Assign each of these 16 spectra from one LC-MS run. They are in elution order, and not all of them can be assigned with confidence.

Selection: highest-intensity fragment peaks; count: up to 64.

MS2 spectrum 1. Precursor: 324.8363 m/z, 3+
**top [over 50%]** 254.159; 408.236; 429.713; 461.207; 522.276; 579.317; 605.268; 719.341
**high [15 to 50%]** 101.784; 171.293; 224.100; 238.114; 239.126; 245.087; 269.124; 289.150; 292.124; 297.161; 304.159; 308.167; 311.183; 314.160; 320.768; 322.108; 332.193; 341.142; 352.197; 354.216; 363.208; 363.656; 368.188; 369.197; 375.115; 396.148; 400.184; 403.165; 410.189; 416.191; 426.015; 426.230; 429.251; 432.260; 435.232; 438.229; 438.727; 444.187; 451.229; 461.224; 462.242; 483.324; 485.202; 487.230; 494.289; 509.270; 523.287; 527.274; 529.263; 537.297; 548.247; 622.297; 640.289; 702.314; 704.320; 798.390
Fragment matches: 304.159 y2; 451.229 y3; 622.297 y5; 719.341 y6; 438.229 y7²⁺; 254.159 b2; 408.236 b4; 522.276 b5; 798.390 b7; 548.247 y4-NH3; 605.268 y5-NH3; 702.314 y6-NH3; 429.713 y7-NH3²⁺; 269.124 int(PGN); 311.183 int(RPG); 416.191 int(PGNF)
Leading candidate: PRPGNFER 0.99
Elemental formula: C42H65N15O12; Cleavages seen: 7 of 7; Taxon: Homo sapiens; Order not shown by the fragments: none

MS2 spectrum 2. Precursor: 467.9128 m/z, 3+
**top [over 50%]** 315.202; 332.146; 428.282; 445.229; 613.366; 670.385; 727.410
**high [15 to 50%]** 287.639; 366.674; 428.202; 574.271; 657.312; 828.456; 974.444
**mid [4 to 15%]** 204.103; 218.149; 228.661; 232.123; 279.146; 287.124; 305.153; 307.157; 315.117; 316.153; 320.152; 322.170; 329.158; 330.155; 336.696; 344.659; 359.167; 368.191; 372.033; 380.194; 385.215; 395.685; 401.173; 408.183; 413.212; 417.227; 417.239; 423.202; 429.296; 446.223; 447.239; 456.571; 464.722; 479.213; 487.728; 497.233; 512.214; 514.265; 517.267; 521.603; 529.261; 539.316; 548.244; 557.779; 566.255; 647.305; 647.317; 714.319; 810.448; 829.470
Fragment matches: 218.149 y2; 315.202 y3; 428.282 y4; 613.366 y6; 670.385 y7; 727.410 y8; 828.456 y9; 332.146 b2; 445.229 b3; 574.271 b4; 287.639 b4²⁺; 366.674 b6²⁺; 974.444 b9; 487.728 b9²⁺; 539.316 y5-NH3; 810.448 y9-H2O; 657.312 b5-H2O; 329.158 b5-H2O²⁺; 479.213 b9-NH3²⁺; 417.239 a3; 380.194 int(HIE)
Leading candidate: (+57.02)-HHIETGGGQLPAK 0.50; HH(+57.02)IETGGGQLPAK 0.15; H(+57.02)HIETGGGQLPAK 0.10; other 0.25

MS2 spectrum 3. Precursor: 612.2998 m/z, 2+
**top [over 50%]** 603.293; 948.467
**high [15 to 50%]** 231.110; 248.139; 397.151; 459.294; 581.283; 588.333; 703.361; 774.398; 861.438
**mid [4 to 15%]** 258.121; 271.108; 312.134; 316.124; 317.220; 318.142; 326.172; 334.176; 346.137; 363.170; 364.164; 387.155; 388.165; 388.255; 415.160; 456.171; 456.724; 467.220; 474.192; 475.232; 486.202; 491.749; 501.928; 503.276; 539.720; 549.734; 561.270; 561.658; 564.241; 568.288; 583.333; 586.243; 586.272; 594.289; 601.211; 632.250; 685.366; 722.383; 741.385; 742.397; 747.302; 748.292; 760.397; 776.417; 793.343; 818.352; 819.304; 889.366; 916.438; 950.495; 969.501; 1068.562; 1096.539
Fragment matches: nothing assigned
Leading candidate: unidentified

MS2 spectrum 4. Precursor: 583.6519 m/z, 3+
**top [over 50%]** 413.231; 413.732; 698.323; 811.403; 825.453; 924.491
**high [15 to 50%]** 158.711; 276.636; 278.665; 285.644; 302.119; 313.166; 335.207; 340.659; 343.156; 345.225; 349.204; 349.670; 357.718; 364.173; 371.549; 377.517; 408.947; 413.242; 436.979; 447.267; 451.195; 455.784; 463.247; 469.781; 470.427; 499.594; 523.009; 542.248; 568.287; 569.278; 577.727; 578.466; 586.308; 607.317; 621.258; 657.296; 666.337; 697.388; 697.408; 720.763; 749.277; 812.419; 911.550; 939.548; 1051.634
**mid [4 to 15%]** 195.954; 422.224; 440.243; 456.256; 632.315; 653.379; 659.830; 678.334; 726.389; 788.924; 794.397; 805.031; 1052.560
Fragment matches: 440.243 y3; 569.278 y4; 698.323 y5; 349.670 y5²⁺; 811.403 y6; 924.491 y7; 1052.560 y8; 456.256 b3; 697.408 b5; 349.204 b5²⁺; 825.453 b6; 413.231 b6²⁺; 469.781 b7²⁺; 1051.634 b8; 422.224 y3-H2O; 340.659 y5-H2O²⁺
Leading candidate: (+57.02)-LREQLQLLEEQHR 0.50; LRE(+57.02)QLQLLEEQHR 0.10; other 0.40

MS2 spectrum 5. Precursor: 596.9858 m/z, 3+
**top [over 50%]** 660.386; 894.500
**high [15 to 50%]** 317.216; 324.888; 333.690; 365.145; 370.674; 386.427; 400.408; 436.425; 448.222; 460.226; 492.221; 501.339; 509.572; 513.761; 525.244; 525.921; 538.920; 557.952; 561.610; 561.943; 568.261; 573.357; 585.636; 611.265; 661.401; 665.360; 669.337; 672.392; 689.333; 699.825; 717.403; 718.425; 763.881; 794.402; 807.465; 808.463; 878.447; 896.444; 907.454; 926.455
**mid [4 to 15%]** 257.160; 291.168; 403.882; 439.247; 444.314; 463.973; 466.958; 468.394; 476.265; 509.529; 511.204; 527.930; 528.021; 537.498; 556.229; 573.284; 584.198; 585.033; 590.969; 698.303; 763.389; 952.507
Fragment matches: 444.314 y4; 573.357 y5; 660.386 y6; 807.465 y7; 894.500 y8; 665.360 b6; 794.402 b7; 448.222 b8²⁺; 699.825 b13-H2O²⁺; 590.969 precursor-H2O³⁺; 611.265 int(PAPDET)
Leading candidate: (+57.02)-VKPAPDETSFSEALLK 0.35; other 0.65

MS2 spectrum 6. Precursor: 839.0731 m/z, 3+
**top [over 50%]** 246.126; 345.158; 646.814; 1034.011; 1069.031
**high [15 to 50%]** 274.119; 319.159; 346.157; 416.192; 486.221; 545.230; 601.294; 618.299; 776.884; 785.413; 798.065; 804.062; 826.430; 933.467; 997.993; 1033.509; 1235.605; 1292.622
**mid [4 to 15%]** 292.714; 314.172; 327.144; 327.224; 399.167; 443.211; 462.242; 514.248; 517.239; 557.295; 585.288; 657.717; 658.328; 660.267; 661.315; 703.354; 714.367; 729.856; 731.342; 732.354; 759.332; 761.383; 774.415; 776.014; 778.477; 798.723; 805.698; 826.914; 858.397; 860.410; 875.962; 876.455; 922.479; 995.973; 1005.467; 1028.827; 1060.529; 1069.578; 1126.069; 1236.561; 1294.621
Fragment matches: 319.159 y3; 514.248 y9²⁺; 274.119 b2; 345.158 b3; 416.192 b4; 545.230 b5; 660.267 b6; 759.332 b7; 858.397 b8; 1005.467 b9; 997.993 b18²⁺; 1033.509 b19²⁺; 327.144 b3-H2O; 246.126 a2; 517.239 a5; 314.172 int(DVV); 443.211 int(EDVV); 1034.011 b19²⁺ iso1
Leading candidate: C(+57.02)LAAEDVVFIGPDTH(+57.02)AIQAMGDK 0.60; other 0.40

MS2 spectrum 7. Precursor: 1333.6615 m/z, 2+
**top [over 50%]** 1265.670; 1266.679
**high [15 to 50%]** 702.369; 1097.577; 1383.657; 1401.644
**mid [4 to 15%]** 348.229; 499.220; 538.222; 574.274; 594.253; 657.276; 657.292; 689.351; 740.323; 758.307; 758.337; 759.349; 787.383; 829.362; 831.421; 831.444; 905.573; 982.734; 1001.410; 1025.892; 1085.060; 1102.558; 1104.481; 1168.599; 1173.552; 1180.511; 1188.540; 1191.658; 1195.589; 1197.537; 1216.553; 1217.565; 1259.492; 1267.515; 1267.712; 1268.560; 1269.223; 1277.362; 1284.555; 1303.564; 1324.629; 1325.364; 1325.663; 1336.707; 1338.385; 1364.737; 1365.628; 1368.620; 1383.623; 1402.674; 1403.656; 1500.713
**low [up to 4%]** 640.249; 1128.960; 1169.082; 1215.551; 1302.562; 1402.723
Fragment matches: 702.369 y6; 1097.577 y10; 1168.599 y11; 1265.670 y12; 1364.737 y13; 499.220 b5; 657.276 b7; 758.337 b8; 829.362 b9; 1001.410 b11; 1215.551 b13; 1302.562 b14; 1401.644 b15; 740.323 b8-H2O; 1197.537 b13-H2O; 1284.555 b14-H2O; 1383.623 b15-H2O; 1216.553 b13 iso1; 1217.565 b13 iso2; 1266.679 y12 iso1; 1303.564 b14 iso1
Leading candidate: (+57.02)-GDTPASATAGDTLSVPAPAVQPEESLK 0.35; other 0.65

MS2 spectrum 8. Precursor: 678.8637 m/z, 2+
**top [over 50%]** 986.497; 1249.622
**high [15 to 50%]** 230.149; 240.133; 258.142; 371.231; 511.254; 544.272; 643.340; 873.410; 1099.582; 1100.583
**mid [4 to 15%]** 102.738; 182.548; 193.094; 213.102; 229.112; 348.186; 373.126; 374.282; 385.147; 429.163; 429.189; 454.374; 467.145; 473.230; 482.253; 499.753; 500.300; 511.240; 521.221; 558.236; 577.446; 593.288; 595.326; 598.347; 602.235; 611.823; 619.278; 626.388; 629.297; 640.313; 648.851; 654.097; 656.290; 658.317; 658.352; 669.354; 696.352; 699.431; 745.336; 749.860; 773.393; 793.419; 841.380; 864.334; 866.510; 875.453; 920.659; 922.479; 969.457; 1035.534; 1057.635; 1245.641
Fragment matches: 348.186 y3; 511.254 y4; 658.317 y5; 873.410 y7; 986.497 y8; 1099.582 y9; 258.142 b2; 371.231 b3; 598.347 b5; 640.313 y5-H2O; 969.457 y8-NH3; 240.133 b2-H2O; 230.149 a2; 1100.583 y9 iso1
Leading candidate: (+57.02)-SLIINTFYSNK 0.70; other 0.30

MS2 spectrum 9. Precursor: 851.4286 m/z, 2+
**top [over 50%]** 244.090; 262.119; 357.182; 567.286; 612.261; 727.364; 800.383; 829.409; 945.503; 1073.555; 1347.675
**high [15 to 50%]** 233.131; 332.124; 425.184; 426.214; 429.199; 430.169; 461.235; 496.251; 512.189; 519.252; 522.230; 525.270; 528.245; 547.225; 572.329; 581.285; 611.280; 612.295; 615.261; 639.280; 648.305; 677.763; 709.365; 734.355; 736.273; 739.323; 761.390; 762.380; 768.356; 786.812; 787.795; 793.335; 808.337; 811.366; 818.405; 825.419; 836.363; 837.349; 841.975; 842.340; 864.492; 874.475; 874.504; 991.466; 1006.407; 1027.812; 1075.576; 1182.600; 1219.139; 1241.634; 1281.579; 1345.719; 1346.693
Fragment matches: 519.252 y4; 648.305 y5; 761.390 y6; 874.475 y7; 945.503 y8; 1073.555 y9; 244.090 b2; 357.182 b3; 1241.634 y11-NH3; 611.280 b6-H2O; 612.261 b6-NH3; 739.323 b7-H2O; 811.366 b8-NH3
Leading candidate: ENISNAQALLEYHLS 0.99
Elemental formula: C74H116N20O26; Cleavages seen: 8 of 14; Taxon: Homo sapiens; Peptide ends: one end was not made by the enzyme; Order not shown by the fragments: E1-N2, S4-A6, Y12-S15

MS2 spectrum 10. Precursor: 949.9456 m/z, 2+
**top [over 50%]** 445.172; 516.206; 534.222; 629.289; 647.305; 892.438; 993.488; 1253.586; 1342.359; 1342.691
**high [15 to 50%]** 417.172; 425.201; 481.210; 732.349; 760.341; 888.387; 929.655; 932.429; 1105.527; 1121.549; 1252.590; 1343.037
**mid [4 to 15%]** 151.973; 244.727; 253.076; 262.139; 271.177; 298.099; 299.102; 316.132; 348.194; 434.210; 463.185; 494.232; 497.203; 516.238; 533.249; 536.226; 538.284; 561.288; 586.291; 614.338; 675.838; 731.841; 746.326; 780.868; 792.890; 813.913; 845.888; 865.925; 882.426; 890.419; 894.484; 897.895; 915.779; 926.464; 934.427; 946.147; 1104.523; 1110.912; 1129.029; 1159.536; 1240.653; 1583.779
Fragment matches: 262.139 y2; 425.201 y3; 538.284 y4; 892.438 y8; 993.488 y9; 1121.549 y10; 561.288 y10²⁺; 1252.590 y11; 1583.779 y14; 463.185 b3; 534.222 b4; 647.305 b5; 1104.523 b9; 298.099 b2-H2O; 445.172 b3-H2O; 516.206 b4-H2O; 629.289 b5-H2O; 760.341 b6-H2O; 888.387 b7-H2O; 1253.586 y11 iso1
Leading candidate: (+57.02)-EEFAIMQTPAGELYDK 0.40; EE(+57.02)FAIMQTPAGELYDK 0.20; E(+57.02)EFAIMQTPAGELYDK 0.15; other 0.25

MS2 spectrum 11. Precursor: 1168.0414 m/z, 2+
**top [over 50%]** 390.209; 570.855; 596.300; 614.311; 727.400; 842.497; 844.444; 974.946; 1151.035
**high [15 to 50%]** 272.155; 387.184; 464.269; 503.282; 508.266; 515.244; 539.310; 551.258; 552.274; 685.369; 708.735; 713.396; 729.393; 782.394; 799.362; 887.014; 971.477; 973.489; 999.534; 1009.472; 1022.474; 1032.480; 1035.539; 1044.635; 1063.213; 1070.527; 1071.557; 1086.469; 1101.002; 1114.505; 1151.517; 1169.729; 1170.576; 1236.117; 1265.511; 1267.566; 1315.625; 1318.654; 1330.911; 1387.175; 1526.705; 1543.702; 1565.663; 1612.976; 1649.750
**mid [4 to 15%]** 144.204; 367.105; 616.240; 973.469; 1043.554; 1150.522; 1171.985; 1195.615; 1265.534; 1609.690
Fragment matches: 390.209 y3; 1150.522 y9; 1265.534 y10; 974.946 y16²⁺; 387.184 b3; 515.244 b4; 614.311 b5; 727.400 b6; 971.477 b8; 1070.527 b9; 685.369 y6-NH3; 596.300 b5-H2O
Leading candidate: (+57.02)-TLDQVLEDVDQC(+57.02)C(+57.02)QALSQR 0.40; other 0.60

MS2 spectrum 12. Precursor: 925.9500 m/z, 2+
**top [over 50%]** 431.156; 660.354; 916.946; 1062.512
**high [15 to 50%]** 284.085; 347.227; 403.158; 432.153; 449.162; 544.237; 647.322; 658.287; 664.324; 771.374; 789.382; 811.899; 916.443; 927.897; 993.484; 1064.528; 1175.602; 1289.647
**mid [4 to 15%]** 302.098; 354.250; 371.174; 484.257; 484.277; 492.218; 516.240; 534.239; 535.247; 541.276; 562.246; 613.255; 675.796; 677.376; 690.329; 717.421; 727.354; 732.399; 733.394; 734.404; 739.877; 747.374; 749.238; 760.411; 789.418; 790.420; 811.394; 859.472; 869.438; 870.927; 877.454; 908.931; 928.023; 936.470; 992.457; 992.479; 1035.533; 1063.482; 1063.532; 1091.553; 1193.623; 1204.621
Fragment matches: 347.227 y3; 660.354 y6; 1175.602 y10; 1289.647 y11; 302.098 b2; 449.162 b3; 562.246 b4; 789.382 b6; 1062.512 b8; 284.085 b2-H2O; 431.156 b3-H2O; 544.237 b4-H2O; 658.287 b5-H2O; 771.374 b6-H2O; 916.946 precursor-H2O²⁺
Leading candidate: (+57.02)-EDFLNIC(+57.02)IEPDTISK 0.65; ED(+57.02)FLNIC(+57.02)IEPDTISK 0.05; E(+57.02)DFLNIC(+57.02)IEPDTISK 0.05; other 0.25

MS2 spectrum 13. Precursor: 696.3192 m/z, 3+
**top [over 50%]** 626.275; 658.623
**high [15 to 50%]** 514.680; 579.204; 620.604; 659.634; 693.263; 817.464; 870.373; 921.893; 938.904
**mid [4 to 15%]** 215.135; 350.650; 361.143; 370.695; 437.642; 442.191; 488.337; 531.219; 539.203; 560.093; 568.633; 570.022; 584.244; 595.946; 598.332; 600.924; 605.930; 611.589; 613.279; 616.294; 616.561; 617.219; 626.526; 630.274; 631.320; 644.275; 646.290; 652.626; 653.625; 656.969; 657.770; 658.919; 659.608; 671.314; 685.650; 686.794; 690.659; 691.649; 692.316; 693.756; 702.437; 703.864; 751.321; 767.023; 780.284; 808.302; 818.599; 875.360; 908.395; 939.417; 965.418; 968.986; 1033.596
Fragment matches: 702.437 y6; 817.464 y7; 686.794 y11²⁺; 870.373 y14²⁺; 938.904 y15²⁺; 626.275 y15³⁺; 658.623 y16³⁺; 579.204 b9²⁺; 693.263 b11²⁺
Leading candidate: IPHFGYC(+57.02)DEIDLTELVK with a calcium ion in place of two protons (+37.947 Da) (unlocalised) 0.40; other 0.60

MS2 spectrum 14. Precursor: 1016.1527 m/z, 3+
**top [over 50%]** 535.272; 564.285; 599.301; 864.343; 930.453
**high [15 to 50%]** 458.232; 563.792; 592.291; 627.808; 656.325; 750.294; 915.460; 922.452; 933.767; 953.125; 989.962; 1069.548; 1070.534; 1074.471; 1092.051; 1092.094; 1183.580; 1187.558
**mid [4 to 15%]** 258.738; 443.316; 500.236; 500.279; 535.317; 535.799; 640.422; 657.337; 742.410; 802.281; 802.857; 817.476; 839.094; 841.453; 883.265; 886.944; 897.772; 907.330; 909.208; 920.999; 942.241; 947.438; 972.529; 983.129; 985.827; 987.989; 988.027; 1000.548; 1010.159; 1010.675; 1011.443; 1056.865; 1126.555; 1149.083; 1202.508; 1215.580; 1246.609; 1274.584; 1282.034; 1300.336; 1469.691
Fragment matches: 500.279 y5; 915.460 y10; 458.232 y10²⁺; 1069.548 y12; 535.272 y12²⁺; 1126.555 y13; 563.792 y13²⁺; 1183.580 y14; 592.291 y14²⁺; 627.808 y15²⁺; 656.325 y16²⁺; 886.944 y20²⁺; 930.453 y21²⁺; 1092.051 y24²⁺; 1149.083 y25²⁺; 500.236 b4; 599.301 b5; 750.294 b6; 864.343 b7; 1074.471 b9; 1187.558 b10; 1274.584 b11; 1215.580 y26-H2O²⁺; 1010.159 precursor-H2O³⁺
Leading candidate: ELEQVC(+47.98)NPIISGLYQGAGGPGPGGFGAQGPK 0.40; other 0.60

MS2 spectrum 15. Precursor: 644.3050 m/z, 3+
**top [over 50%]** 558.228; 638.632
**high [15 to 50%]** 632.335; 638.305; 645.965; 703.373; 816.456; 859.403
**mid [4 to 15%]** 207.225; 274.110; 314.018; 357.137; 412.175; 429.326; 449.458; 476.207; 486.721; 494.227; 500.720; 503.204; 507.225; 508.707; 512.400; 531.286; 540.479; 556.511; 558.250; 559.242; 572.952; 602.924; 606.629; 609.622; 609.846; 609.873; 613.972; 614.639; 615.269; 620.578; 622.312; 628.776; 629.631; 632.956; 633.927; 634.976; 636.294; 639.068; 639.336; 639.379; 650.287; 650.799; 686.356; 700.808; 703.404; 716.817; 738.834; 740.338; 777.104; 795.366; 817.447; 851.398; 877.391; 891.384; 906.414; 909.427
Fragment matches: 531.286 y4; 632.335 y5; 703.373 y6; 816.456 y7; 738.834 y12²⁺; 795.366 y13²⁺; 859.403 y14²⁺; 686.356 y6-NH3; 476.207 y8-H2O²⁺; 650.287 y11-NH3²⁺; 638.305 precursor-H2O³⁺; 638.632 precursor-NH3³⁺
Leading candidate: NVQIC(+57.02)SIFDIATELNR plus a calcium ion in place of two protons (+37.947 Da), site not determined 0.40; other 0.60

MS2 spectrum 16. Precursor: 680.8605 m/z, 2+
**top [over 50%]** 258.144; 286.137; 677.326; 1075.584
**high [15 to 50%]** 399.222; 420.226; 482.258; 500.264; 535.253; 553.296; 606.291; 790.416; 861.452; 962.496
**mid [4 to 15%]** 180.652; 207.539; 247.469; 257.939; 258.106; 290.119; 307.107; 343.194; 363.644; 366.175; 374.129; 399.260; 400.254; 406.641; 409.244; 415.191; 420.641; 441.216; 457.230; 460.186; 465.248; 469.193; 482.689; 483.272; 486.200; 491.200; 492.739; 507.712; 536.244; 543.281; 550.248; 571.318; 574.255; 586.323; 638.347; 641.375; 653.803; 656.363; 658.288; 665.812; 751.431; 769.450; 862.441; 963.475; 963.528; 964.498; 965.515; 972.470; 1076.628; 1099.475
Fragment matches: 420.226 y3; 535.253 y4; 606.291 y5; 677.326 y6; 790.416 y7; 861.452 y8; 962.496 y9; 1075.584 y10; 286.137 b2; 399.222 b3; 500.264 b4; 571.318 b5; 290.119 y2-NH3; 586.323 y11-NH3²⁺; 482.258 b4-H2O; 553.296 b5-H2O; 258.144 a2; 258.106 int(AAD); 399.260 int(ILTA); 460.186 int(ADLC(+57.02))
Leading candidate: (+57.02)-DILTAIAADLC(+57.02)K 0.75; other 0.25

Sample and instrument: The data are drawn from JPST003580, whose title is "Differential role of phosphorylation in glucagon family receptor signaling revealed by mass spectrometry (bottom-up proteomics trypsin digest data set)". Source organism: Homo sapiens. The sample: strain: FreeStyle 293-F; material: cells; treatment: biotinylated GCGR agonist; dose: 1 µM; time: 10 min. The proteins underwent trypsin digestion.